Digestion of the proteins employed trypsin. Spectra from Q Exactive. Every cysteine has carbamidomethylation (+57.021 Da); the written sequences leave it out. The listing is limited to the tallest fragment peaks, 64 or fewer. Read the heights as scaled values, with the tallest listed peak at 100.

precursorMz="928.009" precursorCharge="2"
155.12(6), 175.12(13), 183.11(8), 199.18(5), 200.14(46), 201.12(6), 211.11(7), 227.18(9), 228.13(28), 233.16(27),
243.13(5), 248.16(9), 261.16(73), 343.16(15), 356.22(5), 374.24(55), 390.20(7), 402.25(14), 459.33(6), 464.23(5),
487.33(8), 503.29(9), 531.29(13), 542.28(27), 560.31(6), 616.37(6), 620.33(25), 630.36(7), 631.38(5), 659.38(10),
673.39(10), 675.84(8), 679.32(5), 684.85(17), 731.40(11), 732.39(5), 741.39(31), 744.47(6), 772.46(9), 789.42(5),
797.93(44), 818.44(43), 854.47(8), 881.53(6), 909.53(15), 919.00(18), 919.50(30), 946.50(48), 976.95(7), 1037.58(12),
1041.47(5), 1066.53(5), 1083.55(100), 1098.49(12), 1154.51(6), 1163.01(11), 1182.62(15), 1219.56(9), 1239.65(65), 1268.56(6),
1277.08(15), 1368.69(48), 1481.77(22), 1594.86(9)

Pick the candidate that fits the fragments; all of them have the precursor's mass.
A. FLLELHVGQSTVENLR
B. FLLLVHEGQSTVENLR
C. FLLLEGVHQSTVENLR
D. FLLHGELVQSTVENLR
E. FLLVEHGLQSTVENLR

Option C, FLLLEGVHQSTVENLR. b and y ions with a match: 20 for A, 19 for B, 27 for C, 16 for D and 16 for E.

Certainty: near certain
Explained peaks: {"y1": 175.12, "y3": 402.25, "y4": 531.29, "y5": 630.36, "y6": 731.40, "y7": 818.44, "y8": 946.50, "y9": 1083.55, "y9^2+": 542.28, "y10": 1182.62, "y11": 1239.65, "y11^2+": 620.33, "y12": 1368.69, "y12^2+": 684.85, "y13": 1481.77, "y13^2+": 741.39, "y14": 1594.86, "y14^2+": 797.93, "y15^2+": 854.47, "b2": 261.16, "b3": 374.24, "b4": 487.33, "b5": 616.37, "b6": 673.39, "b7": 772.46, "b8": 909.53, "b9": 1037.58, "y9-NH3": 1066.53, "y12-H2O^2+": 675.84, "y14-NH3^2+": 789.42, "a2": 233.16, "a4": 459.33, "a7": 744.47, "a8": 881.53, "parent-H2O^2+": 919.00, "parent-NH3^2+": 919.50, "TV-H2O internal": 183.11, "LL-CO internal": 199.18, "NL-CO internal": 200.14, "TV internal": 201.12, "LL internal": 227.18, "NL internal": 228.13, "LE internal": 243.13, "VEN internal": 343.16, "LLE internal": 356.22}